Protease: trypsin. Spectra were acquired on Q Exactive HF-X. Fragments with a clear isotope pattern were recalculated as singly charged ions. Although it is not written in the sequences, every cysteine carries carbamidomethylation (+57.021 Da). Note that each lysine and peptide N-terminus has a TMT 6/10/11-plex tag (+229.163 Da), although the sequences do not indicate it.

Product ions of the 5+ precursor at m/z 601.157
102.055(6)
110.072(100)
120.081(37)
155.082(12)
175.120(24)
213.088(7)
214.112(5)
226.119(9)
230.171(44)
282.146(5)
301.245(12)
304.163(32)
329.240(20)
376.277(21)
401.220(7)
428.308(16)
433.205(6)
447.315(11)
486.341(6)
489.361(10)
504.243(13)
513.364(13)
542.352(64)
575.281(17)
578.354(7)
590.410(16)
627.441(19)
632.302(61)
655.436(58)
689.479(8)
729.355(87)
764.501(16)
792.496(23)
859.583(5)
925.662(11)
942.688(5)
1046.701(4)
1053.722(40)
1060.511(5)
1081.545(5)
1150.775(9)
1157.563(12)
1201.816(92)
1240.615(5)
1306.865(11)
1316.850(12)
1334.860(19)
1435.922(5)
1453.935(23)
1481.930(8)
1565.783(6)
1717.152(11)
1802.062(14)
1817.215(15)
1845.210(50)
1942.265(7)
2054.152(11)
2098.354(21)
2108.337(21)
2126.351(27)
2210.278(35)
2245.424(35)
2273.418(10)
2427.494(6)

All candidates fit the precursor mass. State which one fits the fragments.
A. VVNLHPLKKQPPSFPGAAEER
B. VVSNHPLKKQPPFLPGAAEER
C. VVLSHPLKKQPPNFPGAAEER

VVNLHPLKKQPPSFPGAAEER, choice A. Matched b and y ions per candidate: 21 for A, 11 for B and 12 for C.

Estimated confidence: near certain
Matched peaks: 102.055 -> E immonium, 110.072 -> H immonium, 120.081 -> F immonium, 155.082 -> PG internal, 175.120 -> y1, 226.119 -> QP internal, 230.171 -> whole tag, 282.146 -> PPS internal, 301.245 -> a1, 304.163 -> y2, 329.240 -> b1, 428.308 -> b2, 433.205 -> y3, 504.243 -> y4, 542.352 -> b3, 575.281 -> y5, 627.441 -> a4, 632.302 -> y6, 655.436 -> b4, 729.355 -> y7, 764.501 -> a5, 792.496 -> b5, 925.662 -> PLKK internal, 1053.722 -> PLKKQ internal, 1060.511 -> y10, 1150.775 -> PLKKQP internal, 1157.563 -> y11, 1717.152 -> b9, 1817.215 -> a10, 1845.210 -> b10, 1942.265 -> b11, 2098.354 -> a13, 2108.337 -> b13-H2O, 2126.351 -> b13, 2210.278 -> y16, 2245.424 -> a14, 2273.418 -> b14, 2427.494 -> b16